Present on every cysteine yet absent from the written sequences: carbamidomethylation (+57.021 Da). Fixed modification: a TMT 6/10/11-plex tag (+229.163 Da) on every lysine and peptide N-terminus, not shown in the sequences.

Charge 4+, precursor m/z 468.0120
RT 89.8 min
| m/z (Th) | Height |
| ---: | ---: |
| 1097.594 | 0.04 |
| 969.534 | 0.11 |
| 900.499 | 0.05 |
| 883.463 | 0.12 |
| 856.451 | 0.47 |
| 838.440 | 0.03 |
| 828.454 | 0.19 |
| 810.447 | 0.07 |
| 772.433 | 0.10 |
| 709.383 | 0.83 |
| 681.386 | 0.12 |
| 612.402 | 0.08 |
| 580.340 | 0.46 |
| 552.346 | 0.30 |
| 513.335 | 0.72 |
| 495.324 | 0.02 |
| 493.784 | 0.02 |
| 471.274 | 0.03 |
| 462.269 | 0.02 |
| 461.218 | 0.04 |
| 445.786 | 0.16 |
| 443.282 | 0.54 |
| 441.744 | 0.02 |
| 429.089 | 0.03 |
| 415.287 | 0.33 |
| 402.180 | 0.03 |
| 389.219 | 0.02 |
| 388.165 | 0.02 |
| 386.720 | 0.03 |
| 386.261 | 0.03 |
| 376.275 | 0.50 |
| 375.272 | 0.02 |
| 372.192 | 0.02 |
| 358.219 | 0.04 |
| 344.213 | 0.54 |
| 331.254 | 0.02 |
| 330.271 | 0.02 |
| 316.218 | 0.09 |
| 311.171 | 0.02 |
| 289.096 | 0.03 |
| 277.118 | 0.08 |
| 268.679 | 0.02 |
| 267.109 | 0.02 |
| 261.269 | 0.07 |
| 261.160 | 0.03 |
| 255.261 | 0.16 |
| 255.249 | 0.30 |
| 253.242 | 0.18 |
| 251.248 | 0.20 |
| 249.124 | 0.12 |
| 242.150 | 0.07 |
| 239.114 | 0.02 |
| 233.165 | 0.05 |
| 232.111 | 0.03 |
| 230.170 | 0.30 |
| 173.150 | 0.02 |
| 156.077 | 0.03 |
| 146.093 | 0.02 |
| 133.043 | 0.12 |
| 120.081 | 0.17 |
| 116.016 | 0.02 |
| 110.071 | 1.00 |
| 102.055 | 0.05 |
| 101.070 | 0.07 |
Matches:
1) NVHEFLQCVHK (confidence 99%)
Modifications: only the fixed ones
Formula: C78[13C]8H135N21[15N]2O21S
Theoretical neutral mass: 1868.0133 Da
Precursor error: +3.0 ppm
Matched intensity: 83%
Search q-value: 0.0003
Source protein: Carnitine O-palmitoyltransferase 2, mitochondrial (A0A3Q2CFS4)
Location: 642-652
Protein's organism: Cyprinodon variegatus
Neutral mass: 1868.019 Da
Order taken from the database: none
Annotated peaks: 376.275 = y1, 513.335 = y2, 612.402 = y3, 772.433 = y4, 386.720 = y4^2, 900.499 = y5, 344.213 = b1, 443.282 = b2, 580.340 = b3, 709.383 = b4, 856.451 = b5, 969.534 = b6, 1097.594 = b7, 495.324 = y2-H2O, 883.463 = y5-NH3, 838.440 = b5-H2O, 316.218 = a1, 415.287 = a2, 552.346 = a3, 681.386 = a4, 828.454 = a5, 233.165 = FL-CO internal, 239.114 = HE-CO internal, 242.150 = LQ internal, 249.124 = EF-CO internal, 261.160 = FL internal, 267.109 = HE internal, 277.118 = EF internal, 289.096 = QC internal, 388.165 = QCV internal, 389.219 = FLQ internal, 402.180 = LQC internal, 101.070 = immonium Q, 102.055 = immonium E, 110.071 = immonium H, 120.081 = immonium F, 133.043 = immonium C(cam), 230.170 = cleaved tag

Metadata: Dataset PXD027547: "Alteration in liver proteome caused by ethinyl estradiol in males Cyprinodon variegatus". Sample species: Cyprinodon variegatus. Sample details: run type: fraction series; material: liver; sex: male; TMT mix: 5 ethinyl estradiol 100 ng/L pools and 5 solvent control (DMSO) pools; time: 7 days exposure. Digest: trypsin. Acquired on LTQ Orbitrap Elite.